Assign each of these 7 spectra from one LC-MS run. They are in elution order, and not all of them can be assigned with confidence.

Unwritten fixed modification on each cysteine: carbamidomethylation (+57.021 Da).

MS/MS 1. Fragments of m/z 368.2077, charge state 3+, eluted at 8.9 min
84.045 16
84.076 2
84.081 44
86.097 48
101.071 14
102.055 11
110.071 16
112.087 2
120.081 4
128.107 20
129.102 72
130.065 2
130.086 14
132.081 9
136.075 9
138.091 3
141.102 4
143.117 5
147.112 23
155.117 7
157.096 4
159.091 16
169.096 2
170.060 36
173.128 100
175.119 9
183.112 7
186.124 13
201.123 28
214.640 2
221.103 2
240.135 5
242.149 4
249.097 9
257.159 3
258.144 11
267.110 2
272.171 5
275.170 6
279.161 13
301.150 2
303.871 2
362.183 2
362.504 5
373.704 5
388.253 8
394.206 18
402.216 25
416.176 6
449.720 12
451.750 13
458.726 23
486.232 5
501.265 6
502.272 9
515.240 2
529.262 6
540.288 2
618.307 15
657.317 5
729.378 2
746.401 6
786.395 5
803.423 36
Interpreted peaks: imm Q-NH3 at 84.045 | imm K-NH3 at 84.081 | imm L/I at 86.097 | imm Q at 101.071 | y1-H2O at 129.102 | y1-NH3 at 130.086 | y2++ at 138.091 | y1 at 147.112 | internal VG at 157.096 | a2 at 173.128 | b2-H2O at 183.112 | internal GK at 186.124 | b2 at 201.123 | internal IQ at 242.149 | y2-H2O at 257.159 | y2-NH3 at 258.144 | y2 at 275.170 | internal GKD at 301.150 | y6++ at 373.704 | y3 at 388.253 | y7++ at 402.216 | internal GKDD at 416.176 | y8++ at 451.750 | y9++ at 502.272 | y5 at 618.307 | y6-NH3 at 729.378 | y6 at 746.401 | y7-NH3 at 786.395 | y7 at 803.423
Match: VTVGKDDIQK (99%)
Share of listed intensity explained: 66%
Protein match: Myosin-11 (MYH11, P35749)

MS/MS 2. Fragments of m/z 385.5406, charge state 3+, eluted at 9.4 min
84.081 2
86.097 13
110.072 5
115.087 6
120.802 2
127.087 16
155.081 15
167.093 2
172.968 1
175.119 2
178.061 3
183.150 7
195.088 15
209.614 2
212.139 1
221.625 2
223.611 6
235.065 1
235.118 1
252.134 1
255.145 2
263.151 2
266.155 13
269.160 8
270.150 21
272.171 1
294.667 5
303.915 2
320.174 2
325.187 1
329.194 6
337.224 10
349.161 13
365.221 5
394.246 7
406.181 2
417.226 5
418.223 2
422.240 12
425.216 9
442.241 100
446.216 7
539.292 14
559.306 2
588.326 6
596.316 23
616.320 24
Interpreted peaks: no assignments
Match: unidentified

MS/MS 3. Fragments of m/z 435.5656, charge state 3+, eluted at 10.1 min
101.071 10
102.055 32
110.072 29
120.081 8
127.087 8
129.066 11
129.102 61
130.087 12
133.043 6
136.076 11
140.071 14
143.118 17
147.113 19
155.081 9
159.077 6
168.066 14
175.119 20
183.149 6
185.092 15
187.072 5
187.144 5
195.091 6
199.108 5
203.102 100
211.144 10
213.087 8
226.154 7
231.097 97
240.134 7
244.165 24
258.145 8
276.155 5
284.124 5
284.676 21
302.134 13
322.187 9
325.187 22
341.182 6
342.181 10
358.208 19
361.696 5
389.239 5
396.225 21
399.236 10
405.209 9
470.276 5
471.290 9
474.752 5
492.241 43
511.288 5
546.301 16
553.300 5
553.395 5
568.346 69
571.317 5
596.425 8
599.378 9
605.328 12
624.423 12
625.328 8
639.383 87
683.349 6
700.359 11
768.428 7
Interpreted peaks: imm E at 102.055 | y1 at 175.119 | b4 at 399.236 | y3 at 405.209 | b5 at 470.276 | y4 at 492.241 | b6-H2O at 553.300 | b6 at 571.317 | y5 at 605.328 | b7 at 700.359
Match: KGNVATEISTER (90%)
Share of listed intensity explained: 14%
Protein match: Apolipoprotein B-100 (APOB, P04114)

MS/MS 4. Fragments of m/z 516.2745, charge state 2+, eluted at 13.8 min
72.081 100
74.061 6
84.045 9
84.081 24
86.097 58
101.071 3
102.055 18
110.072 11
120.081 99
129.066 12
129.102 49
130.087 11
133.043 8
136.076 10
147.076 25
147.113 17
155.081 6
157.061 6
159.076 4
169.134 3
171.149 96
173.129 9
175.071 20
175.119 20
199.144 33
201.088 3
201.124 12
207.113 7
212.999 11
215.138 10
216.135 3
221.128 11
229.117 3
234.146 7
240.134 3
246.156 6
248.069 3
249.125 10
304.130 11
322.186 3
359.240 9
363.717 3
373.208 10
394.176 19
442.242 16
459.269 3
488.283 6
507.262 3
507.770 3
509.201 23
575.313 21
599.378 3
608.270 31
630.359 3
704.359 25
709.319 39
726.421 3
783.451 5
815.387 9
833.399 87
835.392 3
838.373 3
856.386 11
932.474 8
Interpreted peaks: imm V at 72.081 | imm E-H2O at 84.045 | imm L/I at 86.097 | imm E at 102.055 | a2 at 171.149 | y1 at 175.119 | b2 at 199.144 | internal VE-CO at 201.124 | internal VE at 229.117 | y2 at 246.156 | y3 at 359.240 | y4 at 488.283 | p-H2O++ at 507.262 | y5 at 575.313 | y6 at 704.359 | y7-H2O at 815.387 | y7 at 833.399 | y8 at 932.474
Match: VVEESELAR (99%)
Share of listed intensity explained: 47%
Protein match: Complement component C9 (C9, P02748)
Probably mixed in: SSFTVDCSK/2 at m/z 515.73, with y1 at 147.113 | b2 at 175.071 | y2 at 234.146 | y3 at 394.176 | y4 at 509.201 | y5 at 608.270 | y6 at 709.319 | y7 at 856.386

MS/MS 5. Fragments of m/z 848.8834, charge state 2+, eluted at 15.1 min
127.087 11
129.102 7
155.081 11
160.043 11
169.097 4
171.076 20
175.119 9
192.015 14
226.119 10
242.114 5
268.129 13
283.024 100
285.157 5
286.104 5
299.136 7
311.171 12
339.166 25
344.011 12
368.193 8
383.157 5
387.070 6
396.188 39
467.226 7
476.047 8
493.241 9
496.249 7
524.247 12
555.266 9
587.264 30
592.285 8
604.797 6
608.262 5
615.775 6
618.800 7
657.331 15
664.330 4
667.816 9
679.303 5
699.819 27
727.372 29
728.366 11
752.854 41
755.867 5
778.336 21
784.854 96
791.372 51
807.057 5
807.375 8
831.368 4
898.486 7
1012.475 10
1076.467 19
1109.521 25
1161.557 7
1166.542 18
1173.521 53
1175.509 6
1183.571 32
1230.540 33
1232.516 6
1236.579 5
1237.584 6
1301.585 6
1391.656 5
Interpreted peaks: y1 at 175.119 | a3 at 311.171 | b3 at 339.166 | y14-NH3++ at 784.854 | b8 at 791.372
Match: [-17.0265]-QVQNGPSPDEMDIQR (55%); alternatively another sequence or form (45%)

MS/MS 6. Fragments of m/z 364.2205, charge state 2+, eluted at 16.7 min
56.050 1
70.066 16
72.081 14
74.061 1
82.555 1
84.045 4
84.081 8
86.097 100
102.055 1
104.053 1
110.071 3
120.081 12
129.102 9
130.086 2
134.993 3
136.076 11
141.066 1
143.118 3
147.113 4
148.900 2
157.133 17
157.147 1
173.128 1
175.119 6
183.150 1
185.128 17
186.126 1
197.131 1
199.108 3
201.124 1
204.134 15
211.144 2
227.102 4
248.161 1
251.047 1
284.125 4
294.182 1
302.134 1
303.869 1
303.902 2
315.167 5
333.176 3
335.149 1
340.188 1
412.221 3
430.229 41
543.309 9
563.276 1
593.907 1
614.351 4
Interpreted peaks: imm P at 70.066 | imm E-H2O at 84.045 | imm K-NH3 at 84.081 | imm L/I at 86.097 | imm E at 102.055 | y1-H2O at 129.102 | y1-NH3 at 130.086 | y1 at 147.113 | a2 at 157.133 | internal IP-CO at 183.150 | b2 at 185.128 | internal PE-CO at 199.108 | y2 at 204.134 | internal IP at 211.144 | internal PE at 227.102 | internal PEG at 284.125 | y3-H2O at 315.167 | y3 at 333.176 | internal IPE at 340.188 | y4-H2O at 412.221 | y4 at 430.229 | y5 at 543.309 | y6 at 614.351
Match: LAIPEGK (99%)
Share of listed intensity explained: 78%
Protein match: Apolipoprotein B-100 (APOB, P04114)

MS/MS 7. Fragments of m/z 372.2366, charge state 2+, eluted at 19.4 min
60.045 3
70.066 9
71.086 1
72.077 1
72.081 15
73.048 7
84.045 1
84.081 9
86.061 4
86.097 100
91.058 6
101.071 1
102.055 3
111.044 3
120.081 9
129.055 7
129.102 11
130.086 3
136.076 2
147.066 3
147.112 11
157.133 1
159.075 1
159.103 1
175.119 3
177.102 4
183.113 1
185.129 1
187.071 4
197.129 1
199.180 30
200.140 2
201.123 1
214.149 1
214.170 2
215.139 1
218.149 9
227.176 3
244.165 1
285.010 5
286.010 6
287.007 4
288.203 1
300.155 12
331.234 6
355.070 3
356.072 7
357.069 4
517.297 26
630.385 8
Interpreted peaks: imm E-H2O at 84.045 | imm K-NH3 at 84.081 | imm L/I at 86.097 | imm E at 102.055 | y1-H2O at 129.102 | y1-NH3 at 130.086 | y1 at 147.112 | internal LA-CO at 157.133 | internal GE-CO at 159.075 | internal LA at 185.129 | internal GE at 187.071 | a2 at 199.180 | y2-H2O at 200.140 | y2-NH3 at 201.123 | y2 at 218.149 | b2 at 227.176 | internal IGE at 300.155 | y3 at 331.234 | y5 at 517.297 | y6 at 630.385
Match: LIGELAK (95%)
Share of listed intensity explained: 67%
Protein match: Protein S100-A13 (S100A13, Q99584)

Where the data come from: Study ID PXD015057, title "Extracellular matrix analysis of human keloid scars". The sample derives from Homo sapiens. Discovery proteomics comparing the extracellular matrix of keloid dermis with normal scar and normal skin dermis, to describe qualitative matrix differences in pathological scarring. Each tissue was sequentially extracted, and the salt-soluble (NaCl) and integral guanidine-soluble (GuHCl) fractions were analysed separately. The sample: material: dermis (de-epithelialized skin); extract: 0.5 M sodium chloride (loosely bound ECM fraction). Enzyme used for proteolysis: trypsin. These spectra were measured on Q Exactive.